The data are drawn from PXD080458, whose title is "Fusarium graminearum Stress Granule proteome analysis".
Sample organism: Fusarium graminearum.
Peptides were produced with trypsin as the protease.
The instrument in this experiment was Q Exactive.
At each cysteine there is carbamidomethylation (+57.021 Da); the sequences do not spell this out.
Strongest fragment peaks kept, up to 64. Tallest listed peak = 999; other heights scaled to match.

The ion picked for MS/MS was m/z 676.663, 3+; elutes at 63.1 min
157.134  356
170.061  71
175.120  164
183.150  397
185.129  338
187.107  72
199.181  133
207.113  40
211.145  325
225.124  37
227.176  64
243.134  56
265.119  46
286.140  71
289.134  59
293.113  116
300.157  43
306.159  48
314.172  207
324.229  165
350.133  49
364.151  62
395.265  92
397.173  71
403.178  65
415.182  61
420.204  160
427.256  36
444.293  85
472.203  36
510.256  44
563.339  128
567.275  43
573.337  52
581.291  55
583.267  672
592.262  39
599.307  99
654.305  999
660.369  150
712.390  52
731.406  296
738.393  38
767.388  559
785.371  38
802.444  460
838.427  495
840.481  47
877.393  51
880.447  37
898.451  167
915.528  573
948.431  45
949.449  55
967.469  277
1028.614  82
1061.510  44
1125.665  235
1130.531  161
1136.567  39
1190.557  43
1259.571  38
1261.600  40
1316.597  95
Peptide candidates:
1) ALELGDLGEYEALAYNMR	99%
From protein: Uncharacterized protein (FUG_LOCUS179095, A0A2H3GNQ7); Species: Gibberella zeae; Observed mass: 2026.967 Da; Order taken from the database: A1-L2, G5-D6
Assignments:
157.134 → a2
175.120 → y1
185.129 → b2
225.124 → internal LE-H2O
243.134 → internal LE
265.119 → internal EY-CO
286.140 → internal LGD
289.134 → y2-NH3
293.113 → internal EY
300.157 → internal ELG
306.159 → y2
314.172 → b3
350.133 → internal GEY
364.151 → internal YEA
403.178 → y3-NH3
415.182 → internal ELGD
420.204 → y3
427.256 → b4
581.291 → b6-H2O
583.267 → y4
599.307 → b6
654.305 → y5
712.390 → b7
767.388 → y6
838.427 → y7
880.447 → b9-H2O
898.451 → b9
949.449 → y8-H2O
967.469 → y8
1061.510 → b10
1130.531 → y9
1190.557 → b11
1259.571 → y10
1261.600 → b12
1316.597 → y11
Likely co-fragmented peptide: LLPILAASEGLVR (2+, m/z 676.42): b2 227.176, b3 324.229, y4 444.293, y5 573.337, y6 660.369, y7 731.406, y8 802.444, y9 915.528, y10 1028.614, y11 1125.665